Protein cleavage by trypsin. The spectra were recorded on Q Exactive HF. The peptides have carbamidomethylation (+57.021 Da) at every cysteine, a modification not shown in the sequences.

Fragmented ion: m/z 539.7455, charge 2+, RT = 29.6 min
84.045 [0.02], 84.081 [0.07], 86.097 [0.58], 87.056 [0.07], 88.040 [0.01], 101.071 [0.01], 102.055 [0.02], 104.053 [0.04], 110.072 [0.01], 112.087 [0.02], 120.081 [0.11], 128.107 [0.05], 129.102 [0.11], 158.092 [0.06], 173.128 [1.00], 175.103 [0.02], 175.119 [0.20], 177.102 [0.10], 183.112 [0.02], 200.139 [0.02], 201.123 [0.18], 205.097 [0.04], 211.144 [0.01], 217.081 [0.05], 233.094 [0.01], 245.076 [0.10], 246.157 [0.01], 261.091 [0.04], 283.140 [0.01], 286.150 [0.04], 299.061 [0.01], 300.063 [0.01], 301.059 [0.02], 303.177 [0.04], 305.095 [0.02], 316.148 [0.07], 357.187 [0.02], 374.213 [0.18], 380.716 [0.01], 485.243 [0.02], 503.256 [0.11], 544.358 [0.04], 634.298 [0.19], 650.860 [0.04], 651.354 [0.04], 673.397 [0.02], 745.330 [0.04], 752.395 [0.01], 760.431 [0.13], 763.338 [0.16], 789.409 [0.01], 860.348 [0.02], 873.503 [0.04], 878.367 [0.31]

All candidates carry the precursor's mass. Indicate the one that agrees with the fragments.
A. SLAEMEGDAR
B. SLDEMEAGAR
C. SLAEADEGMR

B, that is, SLDEMEAGAR. Matched fragment ions of the b and y series: 4 for A, 10 for B and 3 for C.

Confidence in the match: 99%
Assigned peaks:
173.128	a2
86.097	imm(L/I)
878.367	y8
175.119	y1
634.298	y6
374.213	y4
201.123	b2
763.338	y7
503.256	y5
245.076	internal-DE
316.148	b3
158.092	y1-17
217.081	internal-DE-28
745.330	y7-18
261.091	internal-EM
303.177	y3
104.053	imm(M)
286.150	y3-17
485.243	y5-18
860.348	y8-18
84.045	imm(E-18)
102.055	imm(E)
183.112	b2-18
112.087	imm(R-17)
357.187	y4-17
233.094	internal-EM-28
88.040	imm(D)
246.157	y2